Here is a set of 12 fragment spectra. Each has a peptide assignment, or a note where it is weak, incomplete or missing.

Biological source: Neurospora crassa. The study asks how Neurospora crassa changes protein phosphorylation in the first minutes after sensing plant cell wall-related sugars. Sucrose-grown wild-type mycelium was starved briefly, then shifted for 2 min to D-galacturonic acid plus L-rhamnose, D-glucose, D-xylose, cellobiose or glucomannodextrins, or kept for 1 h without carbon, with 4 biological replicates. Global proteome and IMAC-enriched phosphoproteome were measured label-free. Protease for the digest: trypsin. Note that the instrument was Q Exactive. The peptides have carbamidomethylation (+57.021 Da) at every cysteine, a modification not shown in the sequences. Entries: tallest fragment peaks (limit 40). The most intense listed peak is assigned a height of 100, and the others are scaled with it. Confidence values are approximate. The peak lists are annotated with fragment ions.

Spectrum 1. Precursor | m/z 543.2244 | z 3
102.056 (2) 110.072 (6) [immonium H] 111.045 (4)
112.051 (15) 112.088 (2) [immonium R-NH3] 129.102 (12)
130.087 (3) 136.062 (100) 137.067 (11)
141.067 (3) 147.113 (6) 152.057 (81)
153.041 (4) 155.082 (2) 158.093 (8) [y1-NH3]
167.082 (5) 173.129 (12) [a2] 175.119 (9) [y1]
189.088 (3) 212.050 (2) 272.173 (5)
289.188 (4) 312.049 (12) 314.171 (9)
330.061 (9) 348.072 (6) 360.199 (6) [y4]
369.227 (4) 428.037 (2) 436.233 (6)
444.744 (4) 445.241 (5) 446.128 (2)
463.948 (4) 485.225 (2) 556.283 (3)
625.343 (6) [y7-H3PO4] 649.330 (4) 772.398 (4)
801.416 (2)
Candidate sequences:
* TVSNHQAS(+79.97)PS(+79.97)VGGAR (about even)
* TVS(+79.97)NHQAS(+79.97)PSVGGAR (less likely)
* T(+79.97)VSNHQAS(+79.97)PSVGGAR (less likely)
Precursor neutral mass: 1626.651 Da

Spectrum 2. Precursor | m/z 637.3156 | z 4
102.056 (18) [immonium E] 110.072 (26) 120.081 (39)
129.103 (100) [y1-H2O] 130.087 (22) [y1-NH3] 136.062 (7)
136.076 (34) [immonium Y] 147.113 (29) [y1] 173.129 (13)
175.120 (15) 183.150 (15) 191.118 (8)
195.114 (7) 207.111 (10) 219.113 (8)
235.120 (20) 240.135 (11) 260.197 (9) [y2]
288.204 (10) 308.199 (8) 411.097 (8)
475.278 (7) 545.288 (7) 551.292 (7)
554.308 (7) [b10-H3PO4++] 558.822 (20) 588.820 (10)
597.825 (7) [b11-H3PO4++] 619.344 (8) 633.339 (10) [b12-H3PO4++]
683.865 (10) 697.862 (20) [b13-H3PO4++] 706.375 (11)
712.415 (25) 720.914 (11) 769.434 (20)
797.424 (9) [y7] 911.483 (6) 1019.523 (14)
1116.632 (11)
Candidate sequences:
* RQSRPQS(+79.97)TIASAEKETAMAYIK (less likely)
* RQS(+79.97)RPQSTIASAEKETAMAYIK (less likely)
* RQSRPQST(+79.97)IASAEKETAMAYIK (less likely)
Precursor neutral mass: 2545.233 Da

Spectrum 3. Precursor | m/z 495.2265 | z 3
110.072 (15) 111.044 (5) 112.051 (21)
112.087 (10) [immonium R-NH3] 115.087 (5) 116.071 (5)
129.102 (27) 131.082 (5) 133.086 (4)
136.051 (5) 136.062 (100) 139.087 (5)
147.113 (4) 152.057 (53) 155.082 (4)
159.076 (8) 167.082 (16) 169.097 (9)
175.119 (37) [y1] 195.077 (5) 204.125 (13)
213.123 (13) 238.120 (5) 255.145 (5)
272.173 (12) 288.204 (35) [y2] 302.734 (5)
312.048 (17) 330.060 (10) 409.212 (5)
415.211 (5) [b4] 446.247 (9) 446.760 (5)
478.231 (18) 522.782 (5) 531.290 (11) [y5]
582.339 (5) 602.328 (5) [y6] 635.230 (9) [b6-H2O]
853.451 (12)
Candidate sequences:
* RGSNAS(+79.97)AASAGADIR (about even)
* RGSNASAAS(+79.97)AGADIR (less likely)
* RGS(+79.97)NASAASAGADIR (less likely)
Precursor neutral mass: 1482.658 Da

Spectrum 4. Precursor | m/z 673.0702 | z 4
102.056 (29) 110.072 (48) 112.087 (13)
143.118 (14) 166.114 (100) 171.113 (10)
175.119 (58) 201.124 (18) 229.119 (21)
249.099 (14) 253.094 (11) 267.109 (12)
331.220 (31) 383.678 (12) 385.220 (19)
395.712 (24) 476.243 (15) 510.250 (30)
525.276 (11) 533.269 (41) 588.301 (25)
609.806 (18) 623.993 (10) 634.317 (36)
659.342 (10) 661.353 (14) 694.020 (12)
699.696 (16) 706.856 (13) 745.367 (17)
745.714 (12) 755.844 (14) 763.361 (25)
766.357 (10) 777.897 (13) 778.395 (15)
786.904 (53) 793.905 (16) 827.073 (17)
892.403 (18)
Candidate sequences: unknown
Precursor neutral mass: 2688.252 Da

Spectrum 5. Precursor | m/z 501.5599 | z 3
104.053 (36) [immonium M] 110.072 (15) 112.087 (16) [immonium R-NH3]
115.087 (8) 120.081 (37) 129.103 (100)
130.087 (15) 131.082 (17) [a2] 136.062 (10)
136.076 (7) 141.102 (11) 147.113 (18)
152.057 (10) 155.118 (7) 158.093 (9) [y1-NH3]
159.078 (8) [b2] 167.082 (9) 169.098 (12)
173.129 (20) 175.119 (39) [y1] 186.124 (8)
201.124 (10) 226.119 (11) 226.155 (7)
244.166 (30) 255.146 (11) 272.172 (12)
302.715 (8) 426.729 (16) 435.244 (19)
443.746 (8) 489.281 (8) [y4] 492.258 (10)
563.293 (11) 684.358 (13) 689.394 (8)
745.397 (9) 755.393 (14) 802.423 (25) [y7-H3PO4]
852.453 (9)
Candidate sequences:
* TGTGASQMS(+79.97)LNSLR (about even)
* TGTGAS(+79.97)QMSLNSLR (less likely)
* TGT(+79.97)GASQMSLNSLR (less likely)
Precursor neutral mass: 1501.658 Da

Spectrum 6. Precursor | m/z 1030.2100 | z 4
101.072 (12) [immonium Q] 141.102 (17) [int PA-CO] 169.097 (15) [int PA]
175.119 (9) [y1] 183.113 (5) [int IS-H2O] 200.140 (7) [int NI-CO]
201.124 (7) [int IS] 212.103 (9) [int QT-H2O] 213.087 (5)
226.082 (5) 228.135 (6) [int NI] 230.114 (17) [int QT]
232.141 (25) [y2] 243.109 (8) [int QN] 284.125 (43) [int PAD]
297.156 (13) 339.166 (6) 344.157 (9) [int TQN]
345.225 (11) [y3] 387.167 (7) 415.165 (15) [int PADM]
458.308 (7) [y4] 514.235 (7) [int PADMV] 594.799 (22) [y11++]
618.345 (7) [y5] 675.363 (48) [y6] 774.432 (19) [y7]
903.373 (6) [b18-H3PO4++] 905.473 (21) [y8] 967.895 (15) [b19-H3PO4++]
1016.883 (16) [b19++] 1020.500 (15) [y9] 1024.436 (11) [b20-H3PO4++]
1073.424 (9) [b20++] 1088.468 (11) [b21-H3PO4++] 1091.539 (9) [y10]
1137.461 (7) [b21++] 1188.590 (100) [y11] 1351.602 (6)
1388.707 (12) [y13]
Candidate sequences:
* SDS(+79.97)DAASRGPPTHDENGEEIQTQNISIPADMVGCIIGR (less likely)
* SDSDAAS(+79.97)RGPPTHDENGEEIQTQNISIPADMVGCIIGR (less likely)
* SDSDAASRGPPT(+79.97)HDENGEEIQTQNISIPADMVGCIIGR (less likely)
* S(+79.97)DSDAASRGPPTHDENGEEIQTQNISIPADMVGCIIGR (less likely)
Precursor neutral mass: 4116.811 Da

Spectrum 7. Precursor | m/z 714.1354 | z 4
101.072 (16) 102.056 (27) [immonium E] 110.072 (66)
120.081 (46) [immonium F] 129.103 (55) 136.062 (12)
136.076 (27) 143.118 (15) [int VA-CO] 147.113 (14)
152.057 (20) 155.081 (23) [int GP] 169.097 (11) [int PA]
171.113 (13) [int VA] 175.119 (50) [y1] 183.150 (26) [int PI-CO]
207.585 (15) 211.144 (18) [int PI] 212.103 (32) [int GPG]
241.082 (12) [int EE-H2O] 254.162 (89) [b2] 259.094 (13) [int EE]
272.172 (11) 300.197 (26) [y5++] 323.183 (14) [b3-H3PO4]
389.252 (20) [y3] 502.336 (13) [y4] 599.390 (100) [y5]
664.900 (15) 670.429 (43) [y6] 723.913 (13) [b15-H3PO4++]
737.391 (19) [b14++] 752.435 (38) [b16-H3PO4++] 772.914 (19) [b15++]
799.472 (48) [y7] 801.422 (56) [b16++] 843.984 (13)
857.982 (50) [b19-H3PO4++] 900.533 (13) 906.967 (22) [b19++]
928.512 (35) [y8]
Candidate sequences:
* RPS(+79.97)GVAFGAIRPALAGPGGLEEAPILTR (highly likely)
Backbone bonds with an ion: 12 of 27
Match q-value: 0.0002
Precursor neutral mass: 2852.512 Da
Residues whose order the peaks leave open: R1-P2, S3-L14, P17-G19, L26-T27

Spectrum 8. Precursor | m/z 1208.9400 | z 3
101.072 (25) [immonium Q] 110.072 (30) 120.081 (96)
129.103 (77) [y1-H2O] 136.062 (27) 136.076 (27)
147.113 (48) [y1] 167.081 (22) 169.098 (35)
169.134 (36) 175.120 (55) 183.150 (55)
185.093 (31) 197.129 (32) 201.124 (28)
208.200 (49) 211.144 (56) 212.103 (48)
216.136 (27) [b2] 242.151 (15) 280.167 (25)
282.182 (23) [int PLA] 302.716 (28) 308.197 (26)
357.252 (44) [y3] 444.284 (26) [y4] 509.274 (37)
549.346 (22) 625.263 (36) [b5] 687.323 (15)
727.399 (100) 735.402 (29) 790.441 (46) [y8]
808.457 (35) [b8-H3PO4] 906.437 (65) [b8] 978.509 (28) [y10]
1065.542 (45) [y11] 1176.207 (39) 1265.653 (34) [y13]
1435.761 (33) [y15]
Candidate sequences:
* KSS(+79.97)LEPLAPSM(+15.99)VQQLQDLQGLSLSSTSSATSPLK (more likely than not)
* KS(+79.97)SLEPLAPSM(+15.99)VQQLQDLQGLSLSSTSSATSPLK (less likely)
Precursor neutral mass: 3623.798 Da

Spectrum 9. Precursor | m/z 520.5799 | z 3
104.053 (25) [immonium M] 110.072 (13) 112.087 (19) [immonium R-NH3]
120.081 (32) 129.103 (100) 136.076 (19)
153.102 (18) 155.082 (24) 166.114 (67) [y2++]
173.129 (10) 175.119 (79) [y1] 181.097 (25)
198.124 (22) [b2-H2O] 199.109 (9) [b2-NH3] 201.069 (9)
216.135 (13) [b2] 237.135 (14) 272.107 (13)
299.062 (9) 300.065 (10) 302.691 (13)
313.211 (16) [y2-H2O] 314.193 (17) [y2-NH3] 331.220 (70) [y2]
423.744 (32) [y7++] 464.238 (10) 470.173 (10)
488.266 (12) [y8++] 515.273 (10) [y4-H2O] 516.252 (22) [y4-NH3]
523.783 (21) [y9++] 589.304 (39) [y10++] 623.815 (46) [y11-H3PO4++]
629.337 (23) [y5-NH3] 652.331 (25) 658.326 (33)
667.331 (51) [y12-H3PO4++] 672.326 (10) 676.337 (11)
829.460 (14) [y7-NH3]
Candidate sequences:
* KSS(+79.97)MAESLLSDRR (almost certain)
Backbone bonds with an ion: 7 of 12
Precursor neutral mass: 1558.718 Da
Residues whose order the peaks leave open: K1-S2, S7-D11

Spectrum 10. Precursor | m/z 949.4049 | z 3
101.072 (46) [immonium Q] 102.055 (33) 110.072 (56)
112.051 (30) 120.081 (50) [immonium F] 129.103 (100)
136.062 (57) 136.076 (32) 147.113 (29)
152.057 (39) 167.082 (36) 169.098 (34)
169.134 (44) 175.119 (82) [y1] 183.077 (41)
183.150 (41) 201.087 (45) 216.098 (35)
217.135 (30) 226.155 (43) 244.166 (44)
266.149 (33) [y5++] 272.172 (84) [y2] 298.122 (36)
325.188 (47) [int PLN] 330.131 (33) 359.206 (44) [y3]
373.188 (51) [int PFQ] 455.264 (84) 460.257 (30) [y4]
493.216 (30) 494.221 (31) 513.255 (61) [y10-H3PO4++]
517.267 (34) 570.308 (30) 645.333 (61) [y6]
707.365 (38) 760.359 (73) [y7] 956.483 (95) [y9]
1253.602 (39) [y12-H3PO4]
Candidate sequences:
* M(+15.99)SPLNTDSSPFQSSPMS(+79.97)PVDNATSPR (more likely than not)
* MSPLNTDSSPFQSSPM(+15.99)S(+79.97)PVDNATSPR (less likely)
Precursor neutral mass: 2845.193 Da

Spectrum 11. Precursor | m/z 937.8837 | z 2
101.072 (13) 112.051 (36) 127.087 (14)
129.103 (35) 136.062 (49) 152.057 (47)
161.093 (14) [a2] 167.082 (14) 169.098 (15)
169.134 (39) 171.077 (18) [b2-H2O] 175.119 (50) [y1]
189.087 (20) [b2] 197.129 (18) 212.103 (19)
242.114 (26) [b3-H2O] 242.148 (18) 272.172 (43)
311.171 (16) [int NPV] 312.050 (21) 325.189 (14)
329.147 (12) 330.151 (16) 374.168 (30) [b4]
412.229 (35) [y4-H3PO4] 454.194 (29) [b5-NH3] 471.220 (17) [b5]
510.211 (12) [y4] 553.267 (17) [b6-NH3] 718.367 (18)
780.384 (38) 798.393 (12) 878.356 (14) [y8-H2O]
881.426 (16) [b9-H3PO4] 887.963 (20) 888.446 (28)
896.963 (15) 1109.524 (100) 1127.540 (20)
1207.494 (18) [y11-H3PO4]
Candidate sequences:
* TSANPVPMT(+79.97)PASMPAS(+79.97)R (about even)
* TSANPVPMTPAS(+79.97)MPAS(+79.97)R (about even)
Precursor neutral mass: 1873.753 Da

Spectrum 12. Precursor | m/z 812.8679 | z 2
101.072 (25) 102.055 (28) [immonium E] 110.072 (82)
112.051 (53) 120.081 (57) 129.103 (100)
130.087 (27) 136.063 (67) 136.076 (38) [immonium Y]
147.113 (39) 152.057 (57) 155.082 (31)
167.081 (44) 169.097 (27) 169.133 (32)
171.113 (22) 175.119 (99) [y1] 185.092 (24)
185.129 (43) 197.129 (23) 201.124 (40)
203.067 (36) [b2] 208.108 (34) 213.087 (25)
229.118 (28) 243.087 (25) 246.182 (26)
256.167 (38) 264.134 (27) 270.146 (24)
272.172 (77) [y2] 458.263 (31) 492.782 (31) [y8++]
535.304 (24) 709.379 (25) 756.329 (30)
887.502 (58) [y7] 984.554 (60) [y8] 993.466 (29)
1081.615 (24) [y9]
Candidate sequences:
* SDSSS(+79.97)PPPIEYLPR (about even)
* SDSS(+79.97)SPPPIEYLPR (less likely)
* SDS(+79.97)SSPPPIEYLPR (less likely)
Precursor neutral mass: 1623.721 Da